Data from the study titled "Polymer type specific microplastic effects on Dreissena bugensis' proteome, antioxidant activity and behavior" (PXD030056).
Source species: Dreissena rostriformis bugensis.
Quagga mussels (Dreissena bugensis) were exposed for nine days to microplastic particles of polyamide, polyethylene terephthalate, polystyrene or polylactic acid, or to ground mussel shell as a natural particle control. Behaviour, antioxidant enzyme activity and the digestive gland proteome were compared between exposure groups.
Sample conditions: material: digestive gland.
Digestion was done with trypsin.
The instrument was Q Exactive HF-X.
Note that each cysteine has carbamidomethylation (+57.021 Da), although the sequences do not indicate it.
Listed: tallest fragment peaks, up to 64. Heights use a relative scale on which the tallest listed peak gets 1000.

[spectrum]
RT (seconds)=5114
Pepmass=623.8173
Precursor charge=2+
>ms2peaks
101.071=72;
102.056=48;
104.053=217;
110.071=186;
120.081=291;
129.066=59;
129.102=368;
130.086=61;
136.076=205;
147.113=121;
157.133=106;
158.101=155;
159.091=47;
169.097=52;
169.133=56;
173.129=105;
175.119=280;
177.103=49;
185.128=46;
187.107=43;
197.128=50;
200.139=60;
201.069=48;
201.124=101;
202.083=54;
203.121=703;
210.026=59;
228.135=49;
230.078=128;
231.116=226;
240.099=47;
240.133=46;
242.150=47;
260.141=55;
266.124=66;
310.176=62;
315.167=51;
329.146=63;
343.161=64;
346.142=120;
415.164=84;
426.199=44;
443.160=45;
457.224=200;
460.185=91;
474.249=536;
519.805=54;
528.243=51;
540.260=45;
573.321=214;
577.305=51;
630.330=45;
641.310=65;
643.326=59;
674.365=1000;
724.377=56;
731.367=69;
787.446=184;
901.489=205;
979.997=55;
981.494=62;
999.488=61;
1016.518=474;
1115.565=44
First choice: MVDNITVPMAR (secure)
Modifications: none
Calculated mass: 1245.6210 Da
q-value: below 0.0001
Precursor neutral mass: 1245.620 Da
Order not shown by the fragments: M1-V2, P8-A10
Labelled peaks:
175.119,y1+
474.249,y4+
573.321,y5+
674.365,y6+
787.446,y7+
901.489,y8+
1016.518,y9+
231.116,b2+
346.142,b3+
460.185,b4+
457.224,y4-NH3+
999.488,y9-NH3+
443.160,b4-NH3+
203.121,a2+
169.133,int. VP-CO
173.129,int. TV-CO
197.128,int. VP
200.139,int. NI-CO
201.124,int. TV
202.083,int. DN-CO
228.135,int. NI
230.078,int. DN
329.146,int. VDN
343.161,int. DNI
104.053,imm(M)